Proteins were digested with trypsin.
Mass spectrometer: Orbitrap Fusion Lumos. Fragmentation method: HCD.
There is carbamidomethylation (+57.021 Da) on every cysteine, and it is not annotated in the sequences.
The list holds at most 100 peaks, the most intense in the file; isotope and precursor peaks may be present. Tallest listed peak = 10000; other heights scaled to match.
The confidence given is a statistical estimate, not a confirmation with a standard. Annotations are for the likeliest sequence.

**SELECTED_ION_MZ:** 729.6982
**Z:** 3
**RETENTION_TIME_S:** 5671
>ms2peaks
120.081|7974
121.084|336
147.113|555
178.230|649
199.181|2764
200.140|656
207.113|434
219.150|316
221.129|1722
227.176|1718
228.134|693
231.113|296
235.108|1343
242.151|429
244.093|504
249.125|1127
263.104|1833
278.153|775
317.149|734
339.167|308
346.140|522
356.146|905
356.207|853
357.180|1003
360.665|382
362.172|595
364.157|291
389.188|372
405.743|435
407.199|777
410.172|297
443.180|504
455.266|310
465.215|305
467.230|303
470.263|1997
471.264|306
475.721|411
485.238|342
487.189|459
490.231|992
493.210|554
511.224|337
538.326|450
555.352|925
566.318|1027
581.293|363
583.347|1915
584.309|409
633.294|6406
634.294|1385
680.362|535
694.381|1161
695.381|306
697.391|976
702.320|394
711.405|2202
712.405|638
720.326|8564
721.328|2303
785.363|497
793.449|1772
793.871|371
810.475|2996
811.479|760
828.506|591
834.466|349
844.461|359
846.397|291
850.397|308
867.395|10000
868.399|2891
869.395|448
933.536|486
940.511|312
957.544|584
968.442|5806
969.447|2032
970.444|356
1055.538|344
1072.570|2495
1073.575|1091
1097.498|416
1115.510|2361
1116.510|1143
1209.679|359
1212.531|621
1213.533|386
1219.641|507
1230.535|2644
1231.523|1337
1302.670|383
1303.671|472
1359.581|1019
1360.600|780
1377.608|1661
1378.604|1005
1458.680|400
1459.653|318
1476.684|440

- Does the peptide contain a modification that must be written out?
  No modification to report.

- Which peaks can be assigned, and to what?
  147.113: y1 +K | 278.153: y2 +M | 407.199: y3 +E | 633.294: y5 +PE | 317.149: y5²⁺ | 720.326: y6 +S | 360.665: y6²⁺ | 867.395: y7 +F | 968.442: y8 +T | 1115.510: y9 +F | 1230.535: y10 +D | 1377.608: y11 +F | 1476.684: y12 +V | 227.176: b2 +IL | 470.263: b4 +EN | 583.347: b5 +I | 711.405: b6 +Q | 810.475: b7 +V | 957.544: b8 +F | 1072.570: b9 +D | 1219.641: b10 +F | 389.188: y3-H2O | 702.320: y6-H2O | 475.721: y8-H2O²⁺ | 1097.498: y9-H2O | 1212.531: y10-H2O | 1459.653: y12-NH3 | 793.871: y13-H2O²⁺ | 566.318: b5-NH3 | 694.381: b6-NH3 | 793.449: b7-NH3 | 940.511: b8-NH3 | 1055.538: b9-NH3 | 1302.670: b11-H2O | 1303.671: b11-NH3 | 199.181: a2 | 555.352: a5 | 200.140: internal-NI-CO | 207.113: internal-FS-CO | 221.129: internal-FT-CO | 228.134: internal-NI | 231.113: internal-FT-H2O | 235.108: internal-FS | 242.151: internal-IQ | 244.093: internal-EN | 249.125: internal-FT | 263.104: internal-FD | 339.167: internal-LEN-H2O | 356.146: internal-PEE | 357.180: internal-LEN | 362.172: internal-VFD | 410.172: internal-FDF | 443.180: internal-SPEE | 455.266: internal-NIQV | 485.238: internal-ENIQ | 487.189: internal-PEEM | 490.231: internal-QVFD | 511.224: internal-FDFT | 120.081: immonium F | 121.084: immonium F iso1 | 471.264: b4 iso1 | 634.294: y5 iso1 | 695.381: b6-NH3 iso1 | 712.405: b6 iso1 | 721.328: y6 iso1 | 811.479: b7 iso1 | 868.399: y7 iso1 | 869.395: y7 iso2 | 969.447: y8 iso1 | 970.444: y8 iso2 | 1073.575: b9 iso1 | 1116.510: y9 iso1 | 1213.533: y10-H2O iso1 | 1378.604: y11 iso1

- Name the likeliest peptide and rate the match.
  ILENIQVFDFTFSPEEMK
Match probability: 0.99

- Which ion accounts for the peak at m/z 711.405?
  The peak at m/z 711.405 is assigned to b6, which represents the first 6 residues (ILENIQ), charge 1+.

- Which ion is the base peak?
  Peak m/z 867.395 -> y7: the last 7 residues (FSPEEMK), charge 1+.